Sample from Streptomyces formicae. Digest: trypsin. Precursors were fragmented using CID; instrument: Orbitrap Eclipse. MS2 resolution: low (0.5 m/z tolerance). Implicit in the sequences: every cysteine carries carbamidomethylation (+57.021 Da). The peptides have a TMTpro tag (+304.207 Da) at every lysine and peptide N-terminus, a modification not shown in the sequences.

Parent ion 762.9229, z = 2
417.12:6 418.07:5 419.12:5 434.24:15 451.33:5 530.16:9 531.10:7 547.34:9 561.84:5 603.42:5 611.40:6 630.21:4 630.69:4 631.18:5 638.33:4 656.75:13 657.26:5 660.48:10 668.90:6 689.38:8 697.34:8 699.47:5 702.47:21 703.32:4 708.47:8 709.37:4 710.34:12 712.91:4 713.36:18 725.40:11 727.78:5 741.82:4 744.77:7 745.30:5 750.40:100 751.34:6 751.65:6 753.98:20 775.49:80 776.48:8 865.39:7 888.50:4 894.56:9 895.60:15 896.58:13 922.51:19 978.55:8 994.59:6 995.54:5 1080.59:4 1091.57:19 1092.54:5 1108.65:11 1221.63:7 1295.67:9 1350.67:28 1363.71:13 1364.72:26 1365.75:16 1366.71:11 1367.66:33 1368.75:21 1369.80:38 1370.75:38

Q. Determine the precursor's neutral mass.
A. That works out to 1523.831 Da: (m/z − 1.00728) × 2.

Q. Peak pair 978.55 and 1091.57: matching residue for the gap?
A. Between the peaks lies a gap of 113.02, matching leucine or isoleucine (L/I), for which the residue mass is 113.08.

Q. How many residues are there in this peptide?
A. 9 residues.

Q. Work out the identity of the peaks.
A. y3 at 417.12; y4 at 603.42; y5 at 750.40; y6 at 865.39; y7 at 978.55; y8 at 1091.57; b1 at 434.24; b2 at 547.34; b3 at 660.48; b4 at 775.49; b5 at 922.51; b6 at 1108.65; b7 at 1221.63; b8 at 1350.67; a5 at 894.56; a6 at 1080.59; parent-H2O++ at 753.98; y5 isotope at 751.34; b4 isotope at 776.48; y8 isotope at 1092.54

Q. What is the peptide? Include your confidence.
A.
1. ELLDFWLER (high)

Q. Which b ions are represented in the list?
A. b1, b2, b3, b4, b5, b6, b7 and b8.

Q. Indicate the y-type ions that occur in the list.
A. y3, y4, y5, y6, y7 and y8.

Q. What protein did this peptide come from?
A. Mycothiol-dependent maleylpyruvate isomerase metal-binding domain-containing protein (KY5_5801, A0A291QGI3), residues 251 to 259.

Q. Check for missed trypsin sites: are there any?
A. There are none.